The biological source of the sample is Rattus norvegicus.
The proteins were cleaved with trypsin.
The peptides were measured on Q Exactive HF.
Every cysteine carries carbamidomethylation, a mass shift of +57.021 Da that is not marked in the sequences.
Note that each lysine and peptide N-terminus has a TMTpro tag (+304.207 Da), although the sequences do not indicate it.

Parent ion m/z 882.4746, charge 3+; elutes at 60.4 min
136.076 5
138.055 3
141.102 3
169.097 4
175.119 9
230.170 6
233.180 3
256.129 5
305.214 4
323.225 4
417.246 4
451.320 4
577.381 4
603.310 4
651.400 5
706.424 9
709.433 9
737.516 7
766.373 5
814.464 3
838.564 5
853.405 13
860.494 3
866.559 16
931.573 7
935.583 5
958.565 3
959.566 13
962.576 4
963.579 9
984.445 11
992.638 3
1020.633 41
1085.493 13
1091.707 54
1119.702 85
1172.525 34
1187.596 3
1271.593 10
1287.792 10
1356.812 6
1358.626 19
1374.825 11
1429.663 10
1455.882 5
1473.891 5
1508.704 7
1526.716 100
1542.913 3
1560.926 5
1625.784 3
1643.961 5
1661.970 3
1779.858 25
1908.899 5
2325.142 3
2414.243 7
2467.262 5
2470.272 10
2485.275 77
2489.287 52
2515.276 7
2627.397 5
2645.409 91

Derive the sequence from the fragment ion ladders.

A neutral mass of 2644.402 Da follows from the precursor at m/z 882.4746 with charge 3+.

y ions read from the C-terminal end; the starting point is water plus a proton (19.018):
y1 175.119: +156.101 = R
y3 417.246: +242.127 = tentatively E + L/I, order unknown
y? 603.310: +186.064 = tentatively W, or A + D, or E + G, order unknown
y? 766.373: +163.063 = Y
y? 853.405: +87.032 = S
y? 984.445: +131.040 = M
y? 1085.493: +101.048 = T
y? 1172.525: +87.032 = S
y? 1271.593: +99.068 = V
y? 1358.626: +87.033 = S
y? 1429.663: +71.037 = A
y? 1526.716: +97.053 = P
y? 1625.784: +99.068 = V
y? 1779.858: +154.074 = tentatively G + P, order unknown
y? 1908.899: +129.041 = E
The last y ion falls 736.51 short of MH+, which corresponds to K(+304.21) with the terminal +304.21

b ions: N-terminus first, starting mass one proton (1.007):
b1 737.516: +736.509 = K(+304.21) with the terminal +304.21
b2 866.559: +129.043 = E
b4 1020.633: +154.074 = tentatively G + P, order unknown
b5 1119.702: +99.069 = V
b7 1287.792: +168.090 = tentatively A + P, order unknown
b8 1374.825: +87.033 = S
b9 1473.891: +99.066 = V
b10 1560.926: +87.035 = S
b11 1661.970: +101.044 = T

Putting the steps together: KE<154.074>VPASVSTMSY<186.064><242.127>R. This is not a full sequence.

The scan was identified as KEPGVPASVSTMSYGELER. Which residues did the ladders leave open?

The gap of 154.074 is PG, calculated 154.074.
The gap of 186.064 is GE, calculated 186.064.
The gap of 242.127 is LE, calculated 242.127.
The peptide's calculated mass is 2644.403 Da.

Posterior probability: 0.99
Ion assignments: 1526.716 (y14) | 2645.409 (p) | 1119.702 (b5) | 1091.707 (a5) | 1020.633 (b4) | 1172.525 (y10) | 1779.858 (y17) | 1358.626 (y12) | 866.559 (b2) | 853.405 (y7) | 1085.493 (y9) | 1374.825 (b8) | 984.445 (y8) | 1271.593 (y11) | 1429.663 (y13) | 1287.792 (b7) | 175.119 (y1) | 1508.704 (y14-18) | 737.516 (b1) | 1356.812 (b8-18) | 1455.882 (b9-18) | 766.373 (y6) | 1643.961 (b11-18) | 1473.891 (b9) | 838.564 (a2) | 136.076 (Y immonium) | 1908.899 (y18) | 1560.926 (b10) | 256.129 (internal PAS) | 417.246 (y3) | 603.310 (y5) | 169.097 (internal PA) | 305.214 (tag ion) | 141.102 (internal PA-28) | 1661.970 (b11) | 1625.784 (y15) | 992.638 (a4) | 1542.913 (b10-18)